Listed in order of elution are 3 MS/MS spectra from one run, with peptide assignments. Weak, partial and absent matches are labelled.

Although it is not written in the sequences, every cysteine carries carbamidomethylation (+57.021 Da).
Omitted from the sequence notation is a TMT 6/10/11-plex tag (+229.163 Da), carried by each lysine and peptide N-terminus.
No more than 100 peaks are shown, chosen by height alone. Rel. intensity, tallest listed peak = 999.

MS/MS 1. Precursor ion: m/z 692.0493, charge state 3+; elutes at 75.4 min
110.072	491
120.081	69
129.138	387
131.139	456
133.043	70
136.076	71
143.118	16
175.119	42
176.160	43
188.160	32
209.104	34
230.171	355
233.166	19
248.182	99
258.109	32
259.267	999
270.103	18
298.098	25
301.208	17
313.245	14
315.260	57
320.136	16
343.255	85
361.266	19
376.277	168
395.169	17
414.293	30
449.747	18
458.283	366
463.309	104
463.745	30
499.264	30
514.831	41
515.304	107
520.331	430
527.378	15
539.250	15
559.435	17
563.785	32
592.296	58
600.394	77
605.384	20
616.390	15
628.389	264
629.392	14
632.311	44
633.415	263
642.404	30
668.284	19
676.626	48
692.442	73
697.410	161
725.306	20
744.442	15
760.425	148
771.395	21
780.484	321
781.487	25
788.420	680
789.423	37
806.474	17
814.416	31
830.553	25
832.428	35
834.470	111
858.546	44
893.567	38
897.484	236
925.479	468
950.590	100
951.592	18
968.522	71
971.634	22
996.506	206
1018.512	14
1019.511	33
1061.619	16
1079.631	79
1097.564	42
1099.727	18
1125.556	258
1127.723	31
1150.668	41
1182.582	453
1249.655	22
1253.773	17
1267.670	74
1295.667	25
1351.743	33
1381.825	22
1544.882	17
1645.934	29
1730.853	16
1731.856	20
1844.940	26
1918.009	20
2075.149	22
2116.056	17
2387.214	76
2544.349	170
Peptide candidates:
- INGLCHAEGIFLGSK (0.90)
Assignments: 110.07 is imm(H); 120.08 is imm(F); 129.14 is tag reporter; 131.14 is tag reporter; 133.04 is imm(C(cam)); 230.17 is cleaved tag; 258.11 is int. AEG; 315.26 is a1; 343.26 is b1; 376.28 is y1; 395.17 is int. HAEG; 463.31 is y2; 520.33 is y3; 616.39 is y4-17; 633.42 is y4; 780.48 is y5; 781.49 is y5 iso1; 893.57 is y6; 950.59 is y7; 951.59 is y7 iso1; 1061.62 is y8-18; 1079.63 is y8; 1150.67 is y9

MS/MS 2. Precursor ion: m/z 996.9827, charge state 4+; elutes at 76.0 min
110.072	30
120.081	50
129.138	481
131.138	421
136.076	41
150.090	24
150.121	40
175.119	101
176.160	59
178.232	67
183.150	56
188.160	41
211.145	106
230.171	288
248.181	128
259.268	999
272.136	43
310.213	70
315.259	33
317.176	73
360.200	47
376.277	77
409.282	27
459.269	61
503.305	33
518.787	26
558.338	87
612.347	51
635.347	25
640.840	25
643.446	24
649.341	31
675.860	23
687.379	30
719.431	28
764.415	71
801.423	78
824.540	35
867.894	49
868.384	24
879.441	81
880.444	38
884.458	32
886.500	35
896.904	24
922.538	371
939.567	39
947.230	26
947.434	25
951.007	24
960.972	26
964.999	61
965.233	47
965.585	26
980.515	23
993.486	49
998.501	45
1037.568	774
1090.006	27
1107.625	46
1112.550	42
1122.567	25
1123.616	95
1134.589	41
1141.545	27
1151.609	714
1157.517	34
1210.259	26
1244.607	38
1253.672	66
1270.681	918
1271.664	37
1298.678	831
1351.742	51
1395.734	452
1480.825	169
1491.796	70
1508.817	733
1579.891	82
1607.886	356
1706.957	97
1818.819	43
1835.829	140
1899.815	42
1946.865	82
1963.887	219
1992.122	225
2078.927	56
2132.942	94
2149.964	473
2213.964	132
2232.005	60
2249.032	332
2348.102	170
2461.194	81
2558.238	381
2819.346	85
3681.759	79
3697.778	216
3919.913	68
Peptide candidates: no confident match

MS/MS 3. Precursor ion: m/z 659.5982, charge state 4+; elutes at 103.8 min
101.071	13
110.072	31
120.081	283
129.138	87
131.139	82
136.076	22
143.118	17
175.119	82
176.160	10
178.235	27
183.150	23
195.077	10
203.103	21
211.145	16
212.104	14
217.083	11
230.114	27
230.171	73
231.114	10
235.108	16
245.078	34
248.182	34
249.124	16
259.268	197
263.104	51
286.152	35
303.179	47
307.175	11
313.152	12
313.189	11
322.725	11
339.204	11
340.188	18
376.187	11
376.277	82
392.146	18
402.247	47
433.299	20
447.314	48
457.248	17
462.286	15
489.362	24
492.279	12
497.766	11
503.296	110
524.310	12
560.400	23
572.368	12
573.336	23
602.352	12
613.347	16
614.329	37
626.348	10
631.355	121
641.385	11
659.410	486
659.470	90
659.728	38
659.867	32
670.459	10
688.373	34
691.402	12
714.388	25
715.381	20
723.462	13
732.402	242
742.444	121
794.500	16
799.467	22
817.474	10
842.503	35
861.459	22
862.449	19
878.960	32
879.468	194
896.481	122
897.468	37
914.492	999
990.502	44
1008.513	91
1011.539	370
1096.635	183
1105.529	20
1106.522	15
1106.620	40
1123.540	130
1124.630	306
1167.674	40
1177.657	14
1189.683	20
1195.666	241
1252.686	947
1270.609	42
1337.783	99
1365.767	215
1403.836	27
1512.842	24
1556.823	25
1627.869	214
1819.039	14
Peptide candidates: unidentified

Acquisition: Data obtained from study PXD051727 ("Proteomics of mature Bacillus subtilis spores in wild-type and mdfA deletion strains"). The material is from Bacillus subtilis PY79. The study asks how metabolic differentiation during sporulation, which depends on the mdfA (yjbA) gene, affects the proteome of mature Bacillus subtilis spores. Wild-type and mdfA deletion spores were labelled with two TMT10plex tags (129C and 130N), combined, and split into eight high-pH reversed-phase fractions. The sample: strain: PY79; material: mature spores; extract: high pH reversed-phase peptide fraction; fraction: 5. Proteolysis was carried out with trypsin. What were the spectra measured on? Orbitrap Fusion.